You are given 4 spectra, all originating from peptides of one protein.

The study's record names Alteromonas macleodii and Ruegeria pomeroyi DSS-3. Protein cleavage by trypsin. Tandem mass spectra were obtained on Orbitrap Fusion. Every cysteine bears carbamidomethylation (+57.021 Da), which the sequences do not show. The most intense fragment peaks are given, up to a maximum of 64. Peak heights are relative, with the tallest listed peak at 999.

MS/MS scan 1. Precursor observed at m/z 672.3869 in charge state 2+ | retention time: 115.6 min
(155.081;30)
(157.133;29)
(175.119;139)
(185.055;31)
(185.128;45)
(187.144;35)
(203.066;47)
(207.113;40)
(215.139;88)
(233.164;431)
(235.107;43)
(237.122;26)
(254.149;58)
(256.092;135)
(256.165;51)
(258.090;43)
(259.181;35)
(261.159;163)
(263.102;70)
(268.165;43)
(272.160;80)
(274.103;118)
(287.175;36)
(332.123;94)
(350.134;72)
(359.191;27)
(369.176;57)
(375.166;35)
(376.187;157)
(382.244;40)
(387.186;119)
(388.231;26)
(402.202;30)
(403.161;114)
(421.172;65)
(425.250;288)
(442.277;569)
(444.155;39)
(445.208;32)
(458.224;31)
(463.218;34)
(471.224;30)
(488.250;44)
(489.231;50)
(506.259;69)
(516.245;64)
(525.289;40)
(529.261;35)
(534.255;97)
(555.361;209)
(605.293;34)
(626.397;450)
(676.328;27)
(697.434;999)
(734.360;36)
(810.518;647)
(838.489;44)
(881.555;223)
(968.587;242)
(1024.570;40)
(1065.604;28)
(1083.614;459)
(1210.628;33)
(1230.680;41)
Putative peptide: LFDSAIAAIPGLR (prob. 99%)
Assignments:
y7 697.434
y8 810.518
y4 442.277
y11 1083.614
y6 626.397
a2 233.164
y4-NH3 425.250
y10 968.587
y9 881.555
y5 555.361
b2 261.159
b3 376.187
y1 175.119
int DSA-H2O 256.092
int DSAI 387.186
int DSA 274.103
b5 534.255
int FDS-H2O 332.123
int SAI 272.160
int FDS 350.134
int FD 263.102
a5 506.259
int FDSA 421.172
b5-H2O 516.245
int SAI-H2O 254.149
int AIA 256.165
int DS 203.066
int AI 185.128
int FD-CO 235.107
int IPG 268.165
y12 1230.680
b4 463.218
b4-H2O 445.208
int DS-H2O 185.055
int PG 155.081
int AI-CO 157.133
y11-H2O 1065.604
Likely interfering peptide: ELSFAPCADWSLLHAAAR, charge 3, m/z 672.33; its peaks: y4 388.231, y5 525.289, y8 838.489, y9 1024.570, y11 1210.628

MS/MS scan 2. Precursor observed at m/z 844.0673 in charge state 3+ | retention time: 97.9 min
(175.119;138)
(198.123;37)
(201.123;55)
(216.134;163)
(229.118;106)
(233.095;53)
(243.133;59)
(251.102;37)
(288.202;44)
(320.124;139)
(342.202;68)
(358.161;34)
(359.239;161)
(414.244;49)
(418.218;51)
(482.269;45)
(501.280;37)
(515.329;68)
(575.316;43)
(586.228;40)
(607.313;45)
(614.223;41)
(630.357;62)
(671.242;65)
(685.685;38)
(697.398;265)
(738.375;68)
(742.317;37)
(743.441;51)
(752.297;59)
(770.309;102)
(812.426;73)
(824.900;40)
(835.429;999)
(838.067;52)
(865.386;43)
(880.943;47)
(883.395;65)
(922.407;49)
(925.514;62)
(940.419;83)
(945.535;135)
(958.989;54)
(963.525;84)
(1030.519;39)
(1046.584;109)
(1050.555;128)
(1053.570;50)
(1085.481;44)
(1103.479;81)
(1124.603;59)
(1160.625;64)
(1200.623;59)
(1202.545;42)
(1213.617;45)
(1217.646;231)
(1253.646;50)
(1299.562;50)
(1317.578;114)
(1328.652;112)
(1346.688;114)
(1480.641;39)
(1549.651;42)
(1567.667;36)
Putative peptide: EMTDHGVLGYVDYSKPYTDAIR (prob. 99%)
Assignments:
y7 835.429
int SK 216.134
y3 359.239
y1 175.119
y9 1050.555
b12 1317.578
y11 1328.652
b7 770.309
y8 963.525
b9 940.419
b10 1103.479
y6 738.375
b6 671.242
b8 883.395
b7-H2O 752.297
y17 2+ 958.989
a2 233.095
prec-H2O 3+ 838.067
y7 2+ 418.218
b12-H2O 1299.562
b9-H2O 922.407
y15 2+ 880.943
y10 1213.617
y10 2+ 607.313
y8 2+ 482.269
y2 288.202
y5 575.316
b8-H2O 865.386
b14-H2O 1549.651
b11 1202.545
b5 614.223
a5 586.228
b13 1480.641
int SK-H2O 198.123
a7 742.317
int YS 251.102
b14 1567.667
Likely interfering peptide: IDIEGNTTTLDQVIR, charge 2, m/z 844.44; its peaks: b2 229.118, b3 342.202, y4 515.329, y5 630.357, y6 743.441, y8 945.535, y9 1046.584, y10 1160.625, y11 1217.646, y12 1346.688

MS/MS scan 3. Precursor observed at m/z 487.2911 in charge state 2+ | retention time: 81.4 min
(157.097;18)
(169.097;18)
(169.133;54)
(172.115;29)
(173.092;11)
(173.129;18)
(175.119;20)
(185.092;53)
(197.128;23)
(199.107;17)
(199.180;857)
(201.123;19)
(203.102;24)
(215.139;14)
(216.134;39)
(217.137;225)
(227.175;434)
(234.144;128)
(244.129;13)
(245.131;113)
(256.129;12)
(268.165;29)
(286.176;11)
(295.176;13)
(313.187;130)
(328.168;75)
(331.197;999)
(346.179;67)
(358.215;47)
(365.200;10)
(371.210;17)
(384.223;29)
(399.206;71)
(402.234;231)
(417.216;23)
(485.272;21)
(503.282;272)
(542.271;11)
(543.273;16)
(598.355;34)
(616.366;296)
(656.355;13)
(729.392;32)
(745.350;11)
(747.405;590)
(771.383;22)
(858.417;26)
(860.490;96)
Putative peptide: LLMLTAPSK (prob. 99%)
Assignments:
y3 331.197
a2 199.180
y7 747.405
b2 227.175
y6 616.366
y5 503.282
y4 402.234
int LM-CO 217.137
y3-H2O 313.187
y2 234.144
int LM 245.131
y8 860.490
int MLT-H2O 328.168
int MLT 346.179
int PS 185.092
b3 358.215
y2-H2O 216.134
y6-H2O 598.355
y7-H2O 729.392
y4-H2O 384.223
int LTA-H2O 268.165
int LT-H2O 197.128
int MLTA 417.216
y5-H2O 485.272
int PS-CO 157.097
int AP 169.097
int LT 215.139
int APS 256.129
int TA 173.092
int LTA 286.176
y7-H2O 2+ 365.200

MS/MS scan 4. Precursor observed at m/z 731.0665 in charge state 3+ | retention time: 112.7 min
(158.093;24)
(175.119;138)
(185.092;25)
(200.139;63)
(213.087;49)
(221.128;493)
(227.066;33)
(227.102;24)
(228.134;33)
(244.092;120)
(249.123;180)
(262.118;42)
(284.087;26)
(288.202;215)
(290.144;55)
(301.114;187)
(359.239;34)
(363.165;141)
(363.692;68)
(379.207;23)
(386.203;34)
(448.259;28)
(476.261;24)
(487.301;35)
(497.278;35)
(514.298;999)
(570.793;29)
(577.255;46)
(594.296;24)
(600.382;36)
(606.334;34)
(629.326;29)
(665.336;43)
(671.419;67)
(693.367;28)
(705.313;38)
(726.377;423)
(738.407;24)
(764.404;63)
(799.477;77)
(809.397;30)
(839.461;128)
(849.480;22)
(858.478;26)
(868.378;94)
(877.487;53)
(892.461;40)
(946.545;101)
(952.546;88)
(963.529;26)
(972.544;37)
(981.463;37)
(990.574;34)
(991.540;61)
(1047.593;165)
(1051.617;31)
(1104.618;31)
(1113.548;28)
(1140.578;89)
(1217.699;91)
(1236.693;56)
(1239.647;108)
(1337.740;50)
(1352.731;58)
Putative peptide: TFNIAGLHTGQVIIPDPELR (prob. 99%)
Assignments:
y4 514.298
a2 221.128
y6 726.377
y2 288.202
b2 249.123
b3 363.165
y1 175.119
y7 839.461
b12 1239.647
b11 1140.578
y8 952.546
y6 2+ 363.692
int NI-CO 200.139
b13 1352.731
y11 1236.693
y12 1337.740
int PD 213.087
int FN 262.118
int TGQV 386.203
int NI 228.134
y9 1051.617
b11 2+ 570.793
y5 629.326
y16 2+ 858.478
y18-NH3 2+ 963.529
int PD-CO 185.092
int PE 227.102
y1-NH3 158.093
int AGLH 379.207

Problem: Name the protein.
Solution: cysteine-S-conjugate beta-lyase (SPO3220, Q5LNI4, Ruegeria pomeroyi).

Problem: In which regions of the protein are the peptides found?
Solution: EMTDHGVLGYVDYSKPYTDAIR (53-74), LLMLTAPSK (227-235), TFNIAGLHTGQVIIPDPELR (236-255), LFDSAIAAIPGLR (302-314).

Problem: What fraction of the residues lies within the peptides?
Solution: They account for 64 of the protein's 390 residues (16%).